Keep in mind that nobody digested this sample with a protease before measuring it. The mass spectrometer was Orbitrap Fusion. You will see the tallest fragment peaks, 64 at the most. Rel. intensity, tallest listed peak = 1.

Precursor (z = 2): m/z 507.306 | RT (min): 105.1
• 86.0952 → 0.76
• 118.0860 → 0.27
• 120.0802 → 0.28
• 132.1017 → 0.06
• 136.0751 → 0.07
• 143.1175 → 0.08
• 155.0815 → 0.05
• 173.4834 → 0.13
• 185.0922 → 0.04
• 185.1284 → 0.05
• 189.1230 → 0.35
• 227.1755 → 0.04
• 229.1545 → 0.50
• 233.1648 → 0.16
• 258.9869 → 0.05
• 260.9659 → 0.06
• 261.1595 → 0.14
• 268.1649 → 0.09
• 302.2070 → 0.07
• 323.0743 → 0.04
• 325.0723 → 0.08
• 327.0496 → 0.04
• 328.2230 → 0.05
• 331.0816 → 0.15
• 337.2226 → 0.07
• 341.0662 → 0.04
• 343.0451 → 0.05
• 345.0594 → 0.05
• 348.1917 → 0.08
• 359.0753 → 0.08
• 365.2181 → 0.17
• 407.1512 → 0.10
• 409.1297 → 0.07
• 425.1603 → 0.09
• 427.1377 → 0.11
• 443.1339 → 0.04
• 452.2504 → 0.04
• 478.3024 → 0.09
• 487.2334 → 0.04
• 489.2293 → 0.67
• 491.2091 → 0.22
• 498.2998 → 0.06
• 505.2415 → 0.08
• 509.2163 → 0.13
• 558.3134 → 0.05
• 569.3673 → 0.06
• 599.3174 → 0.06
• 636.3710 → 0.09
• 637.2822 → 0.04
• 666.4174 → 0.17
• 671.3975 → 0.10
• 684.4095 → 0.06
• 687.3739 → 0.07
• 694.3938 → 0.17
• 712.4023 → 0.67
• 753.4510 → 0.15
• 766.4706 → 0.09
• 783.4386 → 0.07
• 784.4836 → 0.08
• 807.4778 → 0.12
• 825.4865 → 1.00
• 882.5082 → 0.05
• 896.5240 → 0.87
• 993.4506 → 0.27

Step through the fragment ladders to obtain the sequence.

Precursor neutral mass is 1012.597 Da (m/z 507.306, charge state 2+).

Beginning at water plus a proton (19.018), read the y ions from the C-terminus:
y1 118.0860: +99.0682 = V
y2 189.1230: +71.0370 = A
y3 302.2070: +113.0840 = L/I
y? 569.3673: +267.1603 = a stretch of undetermined residues
y? 666.4174: +97.0501 = P
y? 753.4510: +87.0336 = S
Going from the last y ion to the whole peptide (MH+): 260.15 = a gap (could be F + L/I, in either order)

Stepping through the b ions from the N-terminus, beginning from a proton (1.007):
b2 261.1595: +260.1522 = a gap (could be F + L/I, in either order)
b3 348.1917: +87.0322 = S
b? 599.3174: +251.1257 = a stretch of undetermined residues
b? 712.4023: +113.0849 = L/I
b? 825.4865: +113.0842 = L/I
b? 896.5240: +71.0375 = A
Taking water and the last b ion from MH+ leaves 99.07 = V

Joining the ladders at b 599.3174 and y 569.3673: 154.07 = a gap (could be G + P, in either order)

Putting the steps together: [260.1522 Da]SP[154.07 Da]LLAV. This is not a full sequence. Read L as L or I.

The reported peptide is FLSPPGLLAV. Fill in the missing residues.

The gap of 260.1522 is FL, calculated 260.152.
The gap of 154.07 is PG, calculated 154.074.
Calculated mass 1012.596 Da; observed 1012.597 Da.

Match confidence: 0.99
Assignments: 825.4865 [b(8)]; 896.5240 [b(9)]; 86.0952 [imm. L/I]; 712.4023 [b(7)]; 189.1230 [y(2)]; 120.0802 [imm. F]; 118.0860 [y(1)]; 365.2181 [int. PPGL]; 694.3938 [b(7)-H2O]; 666.4174 [y(7)]; 233.1648 [a(2)]; 753.4510 [y(8)]; 261.1595 [b(2)]; 807.4778 [b(8)-H2O]; 478.3024 [int. PPGLL]; 268.1649 [int. PGL]; 348.1917 [b(3)]; 302.2070 [y(3)]; 599.3174 [b(6)]; 569.3673 [y(6)]; 498.2998 [p-H2O++]; 684.4095 [a(7)]; 185.1284 [int. LA]; 155.0815 [int. PG]; 227.1755 [int. LL]; 185.0922 [int. SP]